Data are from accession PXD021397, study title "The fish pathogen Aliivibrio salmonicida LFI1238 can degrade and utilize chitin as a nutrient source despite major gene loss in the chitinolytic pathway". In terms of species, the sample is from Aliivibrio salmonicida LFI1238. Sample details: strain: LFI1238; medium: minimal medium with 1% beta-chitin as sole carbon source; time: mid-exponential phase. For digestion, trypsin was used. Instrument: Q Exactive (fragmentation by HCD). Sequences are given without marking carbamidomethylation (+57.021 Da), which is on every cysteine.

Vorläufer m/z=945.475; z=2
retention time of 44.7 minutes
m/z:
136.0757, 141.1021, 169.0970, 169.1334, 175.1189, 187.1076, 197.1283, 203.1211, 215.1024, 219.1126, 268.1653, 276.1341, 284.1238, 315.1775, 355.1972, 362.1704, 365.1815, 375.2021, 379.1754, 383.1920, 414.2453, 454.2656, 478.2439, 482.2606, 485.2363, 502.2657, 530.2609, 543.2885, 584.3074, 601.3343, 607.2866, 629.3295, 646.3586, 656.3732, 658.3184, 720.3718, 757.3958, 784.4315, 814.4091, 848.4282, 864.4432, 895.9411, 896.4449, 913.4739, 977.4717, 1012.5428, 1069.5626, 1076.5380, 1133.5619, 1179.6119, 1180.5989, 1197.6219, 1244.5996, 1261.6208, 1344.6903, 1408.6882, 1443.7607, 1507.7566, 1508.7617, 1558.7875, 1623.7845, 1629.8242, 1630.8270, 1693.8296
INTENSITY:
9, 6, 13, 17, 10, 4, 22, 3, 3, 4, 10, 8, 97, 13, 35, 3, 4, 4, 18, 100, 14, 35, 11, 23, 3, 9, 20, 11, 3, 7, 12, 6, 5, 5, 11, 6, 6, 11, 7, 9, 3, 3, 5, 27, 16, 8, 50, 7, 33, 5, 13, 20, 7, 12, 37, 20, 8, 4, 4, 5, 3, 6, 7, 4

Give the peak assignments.
141.1021: internal PA-CO; 169.0970: internal PA; 169.1334: a2; 175.1189: y1; 187.1076: internal DV-CO; 197.1283: b2; 215.1024: internal DV; 268.1653: b3; 276.1341: internal FQ; 284.1238: internal PAD; 315.1775: y3-CH4SO; 355.1972: a4; 362.1704: internal DVF; 365.1815: b4-H2O; 375.2021: internal VFQ; 379.1754: y3; 383.1920: b4; 414.2453: y4-CH4SO; 454.2656: a5; 478.2439: y4; 482.2606: b5; 530.2609: y9-NH3^2; 543.2885: y5-CH4SO; 601.3343: a6; 607.2866: y5; 629.3295: b6; 656.3732: y6-CH4SO; 658.3184: internal PADVFQ; 720.3718: y6; 784.4315: y7-CH4SO; 814.4091: b8; 848.4282: y7; 895.9411: y16^2; 896.4449: b9-NH3; 913.4739: b9; 977.4717: y8; 1012.5428: y9-CH4SO; 1069.5626: y10-CH4SO; 1076.5380: y9; 1133.5619: y10; 1197.6219: y11-CH4SO; 1244.5996: y11-NH3; 1261.6208: y11; 1344.6903: y12-CH4SO; 1408.6882: y12; 1443.7607: y13-CH4SO; 1507.7566: y13; 1508.7617: y13 13C; 1558.7875: y14-CH4SO; 1629.8242: y15-CH4SO; 1630.8270: y15-CH4SO 13C; 1693.8296: y15

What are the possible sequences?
{"VPADVFQGVEQIEVGM[Oxidation]R": 0.99}

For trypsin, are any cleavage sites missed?
Zero missed sites.